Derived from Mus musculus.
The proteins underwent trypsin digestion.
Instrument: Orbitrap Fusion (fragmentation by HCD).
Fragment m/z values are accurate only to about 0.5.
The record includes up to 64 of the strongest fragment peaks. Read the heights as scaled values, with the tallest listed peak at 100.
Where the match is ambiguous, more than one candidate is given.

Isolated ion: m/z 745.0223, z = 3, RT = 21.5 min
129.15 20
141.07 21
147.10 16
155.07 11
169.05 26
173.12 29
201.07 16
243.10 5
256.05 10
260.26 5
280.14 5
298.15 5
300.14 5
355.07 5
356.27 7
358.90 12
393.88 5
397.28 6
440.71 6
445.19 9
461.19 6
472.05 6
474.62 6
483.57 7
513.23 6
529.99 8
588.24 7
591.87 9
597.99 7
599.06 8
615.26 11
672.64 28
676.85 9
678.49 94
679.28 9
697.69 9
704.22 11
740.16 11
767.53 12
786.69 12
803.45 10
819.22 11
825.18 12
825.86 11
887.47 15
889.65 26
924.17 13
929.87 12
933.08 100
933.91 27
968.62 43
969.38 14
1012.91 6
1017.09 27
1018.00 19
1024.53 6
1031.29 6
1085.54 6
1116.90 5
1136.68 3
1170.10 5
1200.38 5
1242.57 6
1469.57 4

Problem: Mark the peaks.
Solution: y1 147.10, y2 260.26, y3 397.28, y6 2+ 393.88, y7 2+ 472.05, y13 2+ 825.18, y14 2+ 889.65, y15 2+ 933.08, y16 2+ 968.62, y17 2+ 1017.09, y17 3+ 678.49, b2 201.07, b3 298.15, y1-H2O 129.15, y2-NH3 243.10, y15-H2O 2+ 924.17, b3-H2O 280.14, a2 173.12

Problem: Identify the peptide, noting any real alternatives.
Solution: EAPASQESQFTDRYPEHLK
Certainty: 99%
Other possibilities: none